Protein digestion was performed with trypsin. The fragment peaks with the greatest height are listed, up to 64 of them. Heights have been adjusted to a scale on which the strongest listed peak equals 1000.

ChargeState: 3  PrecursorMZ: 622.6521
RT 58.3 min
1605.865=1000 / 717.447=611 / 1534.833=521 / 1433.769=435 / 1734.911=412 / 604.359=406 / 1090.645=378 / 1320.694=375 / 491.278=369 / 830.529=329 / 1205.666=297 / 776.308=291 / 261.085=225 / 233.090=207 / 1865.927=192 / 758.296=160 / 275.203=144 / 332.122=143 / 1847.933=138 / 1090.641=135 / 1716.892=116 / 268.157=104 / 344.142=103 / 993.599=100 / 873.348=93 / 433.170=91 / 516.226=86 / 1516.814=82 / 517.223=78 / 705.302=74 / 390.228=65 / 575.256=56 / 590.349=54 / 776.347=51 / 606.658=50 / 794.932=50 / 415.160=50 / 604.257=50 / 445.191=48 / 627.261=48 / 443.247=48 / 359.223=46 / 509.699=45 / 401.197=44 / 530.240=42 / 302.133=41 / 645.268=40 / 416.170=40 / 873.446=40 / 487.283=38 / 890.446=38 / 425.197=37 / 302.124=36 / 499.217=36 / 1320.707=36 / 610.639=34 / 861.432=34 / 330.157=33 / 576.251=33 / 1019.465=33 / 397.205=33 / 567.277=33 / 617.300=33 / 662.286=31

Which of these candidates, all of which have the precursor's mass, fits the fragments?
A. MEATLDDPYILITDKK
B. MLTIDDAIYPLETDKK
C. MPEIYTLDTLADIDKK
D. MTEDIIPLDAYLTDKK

Answer: A, MEATLDDPYILITDKK.

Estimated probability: 99%
Peak identities:
y14 1605.865
y6 717.447
y13 1534.833
y12 1433.769
y15 1734.911
y5 604.359
y9 1090.645
y4 491.278
y7 830.529
y10 1205.666
b7 776.308
b2 261.085
a2 233.090
b7-H2O 758.296
y2 275.203
b3 332.122
y15-H2O 1716.892
int(LDD) 344.142
y8 993.599
b8 873.348
b4 433.170
y13-H2O 1516.814
y3 390.228
y14-NH3(2+) 794.932
b4-H2O 415.160
int(TLDD) 445.191
int(LITD) 443.247
y6(2+) 359.223
int(ATLD) 401.197
int(EAT) 302.133
y11 1320.707